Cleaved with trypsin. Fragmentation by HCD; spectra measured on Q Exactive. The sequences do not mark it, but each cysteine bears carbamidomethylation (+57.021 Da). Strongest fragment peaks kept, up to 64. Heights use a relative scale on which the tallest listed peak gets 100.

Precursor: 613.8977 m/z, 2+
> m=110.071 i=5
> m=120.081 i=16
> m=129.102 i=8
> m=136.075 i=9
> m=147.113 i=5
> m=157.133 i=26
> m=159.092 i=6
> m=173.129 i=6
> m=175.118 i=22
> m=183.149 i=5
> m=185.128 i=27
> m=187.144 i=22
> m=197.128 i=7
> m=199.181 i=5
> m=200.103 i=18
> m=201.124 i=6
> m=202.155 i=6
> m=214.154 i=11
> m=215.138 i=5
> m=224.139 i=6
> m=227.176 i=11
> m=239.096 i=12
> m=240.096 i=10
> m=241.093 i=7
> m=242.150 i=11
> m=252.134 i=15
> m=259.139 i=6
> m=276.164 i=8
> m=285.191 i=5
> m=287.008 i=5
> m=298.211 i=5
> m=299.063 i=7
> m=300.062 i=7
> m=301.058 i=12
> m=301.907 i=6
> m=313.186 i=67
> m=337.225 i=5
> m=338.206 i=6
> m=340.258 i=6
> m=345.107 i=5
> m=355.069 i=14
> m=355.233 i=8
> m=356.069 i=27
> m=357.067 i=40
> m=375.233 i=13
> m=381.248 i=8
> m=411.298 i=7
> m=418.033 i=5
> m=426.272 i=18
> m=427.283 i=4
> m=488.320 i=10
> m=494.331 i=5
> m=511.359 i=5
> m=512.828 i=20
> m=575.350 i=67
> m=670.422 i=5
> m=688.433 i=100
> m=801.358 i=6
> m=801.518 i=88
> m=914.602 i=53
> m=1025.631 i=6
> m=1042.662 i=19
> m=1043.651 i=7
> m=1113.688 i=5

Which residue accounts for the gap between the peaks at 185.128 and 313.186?
For a gap of 128.058, the match is glutamine (Q), with residue mass 128.059.

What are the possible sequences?
LAQLLLSIVTR
Chance of being right: 99%

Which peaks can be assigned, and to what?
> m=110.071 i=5 [none]
> m=120.081 i=16 [none]
> m=129.102 i=8 [none]
> m=136.075 i=9 [none]
> m=147.113 i=5 [none]
> m=157.133 i=26 [a2+]
> m=159.092 i=6 [none]
> m=173.129 i=6 [internal LS-CO]
> m=175.118 i=22 [y1+]
> m=183.149 i=5 [none]
> m=185.128 i=27 [b2+]
> m=187.144 i=22 [none]
> m=197.128 i=7 [none]
> m=199.181 i=5 [internal LL-CO]
> m=200.103 i=18 [internal AQ]
> m=201.124 i=6 [internal LS]
> m=202.155 i=6 [none]
> m=214.154 i=11 [internal QL-CO]
> m=215.138 i=5 [none]
> m=224.139 i=6 [none]
> m=227.176 i=11 [internal LL]
> m=239.096 i=12 [none]
> m=240.096 i=10 [none]
> m=241.093 i=7 [none]
> m=242.150 i=11 [internal QL]
> m=252.134 i=15 [none]
> m=259.139 i=6 [y2-NH3+]
> m=276.164 i=8 [y2+]
> m=285.191 i=5 [a3+]
> m=287.008 i=5 [none]
> m=298.211 i=5 [none]
> m=299.063 i=7 [none]
> m=300.062 i=7 [none]
> m=301.058 i=12 [none]
> m=301.907 i=6 [none]
> m=313.186 i=67 [b3+]
> m=337.225 i=5 [none]
> m=338.206 i=6 [none]
> m=340.258 i=6 [internal LLL]
> m=345.107 i=5 [none]
> m=355.069 i=14 [none]
> m=355.233 i=8 [internal QLL]
> m=356.069 i=27 [none]
> m=357.067 i=40 [none]
> m=375.233 i=13 [y3+]
> m=381.248 i=8 [none]
> m=411.298 i=7 [none]
> m=418.033 i=5 [none]
> m=426.272 i=18 [b4+]
> m=427.283 i=4 [none]
> m=488.320 i=10 [y4+]
> m=494.331 i=5 [none]
> m=511.359 i=5 [none]
> m=512.828 i=20 [y9-H2O++]
> m=575.350 i=67 [y5+]
> m=670.422 i=5 [y6-H2O+]
> m=688.433 i=100 [y6+]
> m=801.358 i=6 [none]
> m=801.518 i=88 [y7+]
> m=914.602 i=53 [y8+]
> m=1025.631 i=6 [y9-NH3+]
> m=1042.662 i=19 [y9+]
> m=1043.651 i=7 [none]
> m=1113.688 i=5 [y10+]

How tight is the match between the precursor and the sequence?
Error +4.1 ppm vs. calculated m/z 613.8952.

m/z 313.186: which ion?
The ion observed at m/z 313.186 is b3+. It represents the first 3 residues (LAQ), charge 1+.